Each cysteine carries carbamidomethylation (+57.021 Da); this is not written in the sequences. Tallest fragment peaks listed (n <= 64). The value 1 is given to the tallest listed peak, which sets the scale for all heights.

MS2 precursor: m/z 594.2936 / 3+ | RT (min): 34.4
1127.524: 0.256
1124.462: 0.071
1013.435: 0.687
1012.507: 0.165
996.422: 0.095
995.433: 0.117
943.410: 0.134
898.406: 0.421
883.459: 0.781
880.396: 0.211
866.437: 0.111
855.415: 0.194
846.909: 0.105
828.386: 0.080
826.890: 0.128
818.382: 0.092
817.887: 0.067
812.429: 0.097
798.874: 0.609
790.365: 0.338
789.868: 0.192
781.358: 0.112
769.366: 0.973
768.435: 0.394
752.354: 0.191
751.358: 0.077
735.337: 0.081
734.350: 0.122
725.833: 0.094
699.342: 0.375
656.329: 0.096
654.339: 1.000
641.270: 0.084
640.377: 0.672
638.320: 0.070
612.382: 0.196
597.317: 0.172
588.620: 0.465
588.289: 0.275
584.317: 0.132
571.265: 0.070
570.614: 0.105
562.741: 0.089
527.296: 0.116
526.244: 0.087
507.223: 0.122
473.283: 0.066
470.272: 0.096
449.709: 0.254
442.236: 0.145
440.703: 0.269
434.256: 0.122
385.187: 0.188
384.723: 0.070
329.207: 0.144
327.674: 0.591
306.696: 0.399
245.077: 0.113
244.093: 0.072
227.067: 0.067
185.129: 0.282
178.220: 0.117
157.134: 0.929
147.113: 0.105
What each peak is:
147.113  y1+ +K
434.256  y3+ +RM
597.317  y4+ +Y
654.339  y5+ +G
327.674  y5++
769.366  y6+ +D
385.187  y6++
898.406  y7+ +E
449.709  y7++
1013.435  y8+ +D
507.223  y8++
734.350  y12++
798.874  y13++ +E
855.415  y14++ +L
570.614  y14+++
185.129  b2+ +AL
470.272  b4+ +ER
527.296  b5+ +G
640.377  b6+ +L
768.435  b7+ +Q
384.723  b7++
883.459  b8+ +D
442.236  b8++
1012.507  b9+ +E
1127.524  b10+ +D
752.354  b13++ +GYR
817.887  b14++ +M
751.358  y6-H2O+
880.396  y7-H2O+
440.703  y7-H2O++
995.433  y8-H2O+
1124.462  y9-NH3+
562.741  y9-NH3++
725.833  y12-NH3++
789.868  y13-H2O++
790.365  y13-NH3++
846.909  y14-NH3++
866.437  b8-NH3+
157.134  a2+
612.382  a6+
588.289  p-H2O+++
588.620  p-NH3+++
227.067  internal DE-H2O
244.093  internal QD
245.077  internal DE
818.382  b14++ M+1
Best hit: ALERGLQDEDGYRMK
Estimated probability: 0.99
Molecular formula: C74H121N23O26S; Calculated mass: 1779.8574 Da; Precursor error: +0.9 ppm; Bond coverage: 14 of 14; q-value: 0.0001; Measured neutral mass: 1779.859 Da; Residues whose order the peaks leave open: none

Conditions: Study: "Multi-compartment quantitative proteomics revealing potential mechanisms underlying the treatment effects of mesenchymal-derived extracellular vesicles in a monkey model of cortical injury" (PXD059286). The biological source of the sample is Macaca mulatta. Proteins were digested with trypsin. Mass spectrometer Orbitrap Fusion Lumos, fragmentation HCD.